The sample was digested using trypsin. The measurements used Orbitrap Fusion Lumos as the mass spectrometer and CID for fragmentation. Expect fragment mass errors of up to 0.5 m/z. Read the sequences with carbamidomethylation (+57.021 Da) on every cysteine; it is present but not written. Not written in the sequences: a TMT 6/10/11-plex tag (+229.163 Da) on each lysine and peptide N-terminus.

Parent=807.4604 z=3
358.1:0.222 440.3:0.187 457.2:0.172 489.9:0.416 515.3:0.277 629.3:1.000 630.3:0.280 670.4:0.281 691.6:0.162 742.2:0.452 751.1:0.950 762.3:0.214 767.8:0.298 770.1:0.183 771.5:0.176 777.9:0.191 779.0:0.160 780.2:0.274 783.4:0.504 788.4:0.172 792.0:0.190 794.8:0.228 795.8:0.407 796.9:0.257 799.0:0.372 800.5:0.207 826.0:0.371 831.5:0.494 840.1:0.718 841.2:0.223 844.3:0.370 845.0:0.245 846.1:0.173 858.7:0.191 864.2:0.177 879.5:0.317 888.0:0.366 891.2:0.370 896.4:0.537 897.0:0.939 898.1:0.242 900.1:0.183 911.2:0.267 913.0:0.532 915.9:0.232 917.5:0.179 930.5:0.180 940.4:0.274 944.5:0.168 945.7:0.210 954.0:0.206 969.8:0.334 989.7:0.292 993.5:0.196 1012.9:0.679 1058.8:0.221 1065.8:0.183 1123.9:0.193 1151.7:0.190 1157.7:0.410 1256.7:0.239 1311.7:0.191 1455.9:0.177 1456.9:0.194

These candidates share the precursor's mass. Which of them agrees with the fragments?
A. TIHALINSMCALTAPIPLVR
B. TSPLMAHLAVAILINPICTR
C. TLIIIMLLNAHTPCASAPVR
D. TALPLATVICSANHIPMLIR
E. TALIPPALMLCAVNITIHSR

D (TALPLATVICSANHIPMLIR). For the b and y ions, the match counts are 5 for A, 10 for B, 5 for C, 14 for D and 5 for E.

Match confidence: high, 99%
Peak annotations: b3 at 515.3, y5 at 629.3, y5 M+1 at 630.3, y6 at 742.2, y13(2+) or b13-18(2+) at 762.3, b13(2+) at 771.5, b14(2+) at 840.1, y7 at 879.5, b15(2+) at 896.4, y17(2+) at 954.0, y8 at 993.5, b19(2+) at 1123.9, y10 at 1151.7, y11 at 1311.7